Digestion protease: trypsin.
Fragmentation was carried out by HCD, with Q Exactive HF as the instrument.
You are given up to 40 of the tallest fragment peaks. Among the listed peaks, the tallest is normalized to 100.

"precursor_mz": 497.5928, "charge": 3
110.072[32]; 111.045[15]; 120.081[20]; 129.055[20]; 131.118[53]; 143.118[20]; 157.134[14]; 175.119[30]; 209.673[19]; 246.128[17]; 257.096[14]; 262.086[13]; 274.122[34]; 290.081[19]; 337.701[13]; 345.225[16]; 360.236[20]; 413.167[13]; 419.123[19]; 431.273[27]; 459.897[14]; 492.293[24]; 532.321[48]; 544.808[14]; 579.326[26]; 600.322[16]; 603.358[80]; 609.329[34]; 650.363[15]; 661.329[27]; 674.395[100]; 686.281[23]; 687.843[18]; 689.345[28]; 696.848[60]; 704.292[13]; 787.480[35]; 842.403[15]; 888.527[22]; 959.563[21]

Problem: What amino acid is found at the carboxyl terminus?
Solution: Arginine, R.

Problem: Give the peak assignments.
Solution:
- 175.119: y1
- 246.128: a2
- 262.086: int(C(cam)E-CO)
- 274.122: b2
- 290.081: int(C(cam)E)
- 337.701: y7^2
- 360.236: y3
- 419.123: int(C(cam)EE)
- 431.273: y4
- 459.897: y13^3
- 532.321: y5
- 544.808: y11^2
- 600.322: y12-H2O^2
- 603.358: y6
- 609.329: y12^2
- 674.395: y7
- 686.281: b6-H2O
- 689.345: y13^2
- 704.292: b6
- 787.480: y8
- 888.527: y9
- 959.563: y10

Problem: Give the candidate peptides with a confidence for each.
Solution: LC(cam)EEATLAATAGKR 0.99